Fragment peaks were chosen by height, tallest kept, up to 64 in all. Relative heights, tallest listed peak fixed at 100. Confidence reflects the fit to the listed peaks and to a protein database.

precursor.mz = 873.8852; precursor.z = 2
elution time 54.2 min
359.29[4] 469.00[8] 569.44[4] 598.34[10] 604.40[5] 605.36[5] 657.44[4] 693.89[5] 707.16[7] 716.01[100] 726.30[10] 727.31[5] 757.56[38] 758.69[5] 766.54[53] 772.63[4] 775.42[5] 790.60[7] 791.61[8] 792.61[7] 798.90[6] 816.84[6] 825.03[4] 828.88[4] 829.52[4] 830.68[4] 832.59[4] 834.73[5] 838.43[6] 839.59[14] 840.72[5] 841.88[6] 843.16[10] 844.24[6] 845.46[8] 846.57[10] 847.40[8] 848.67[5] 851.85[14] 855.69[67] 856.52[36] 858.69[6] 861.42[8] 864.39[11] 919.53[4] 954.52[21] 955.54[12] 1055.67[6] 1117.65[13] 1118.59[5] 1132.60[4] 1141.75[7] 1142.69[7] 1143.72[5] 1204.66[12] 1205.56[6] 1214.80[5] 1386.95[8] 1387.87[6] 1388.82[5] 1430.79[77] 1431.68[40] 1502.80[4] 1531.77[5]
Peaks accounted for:
  716.01 y(11)^2
  1430.79 y(11)
  766.54 y(12)^2
  1431.68 y(11) isotope
  757.56 y(12)-H2O^2
  954.52 y(7)
  839.59 y(6)
  1117.65 y(8)
  955.54 y(7) isotope
  1204.66 y(9)
  598.34 y(4)
  726.30 y(5)
  1205.56 y(9) isotope
  1118.59 y(8) isotope
  775.42 b(7)-H2O
  1531.77 y(12)
  727.31 y(5) isotope
  840.72 y(6) isotope
  1132.60 b(10)-NH3
Assignment: NTTPESYDLQEYMR
Conf.: very strong, 99%
Close rivals: none in contention
Modifications: none
Chemical formula: C74H111N19O28S
Monoisotopic mass: 1745.7567 Da
Precursor error: -0.5 ppm
Protein match: UDP-N-acetylmuramoyl-L-alanyl-D-glutamate--2,6-diaminopimelate ligase (murE, A0A1M6EX49)
Position in protein: 160-173
Species: Butyrivibrio fibrisolvens
Measured neutral mass: 1745.756 Da
Stretches of unproven order: N1-T2, P4-E5, E11-R14

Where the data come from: Recorded for this sample: medium: YCFA medium. enzyme=trypsin. Fragmentation used: CID. Fragment masses are of low resolution, good to about 0.5 m/z.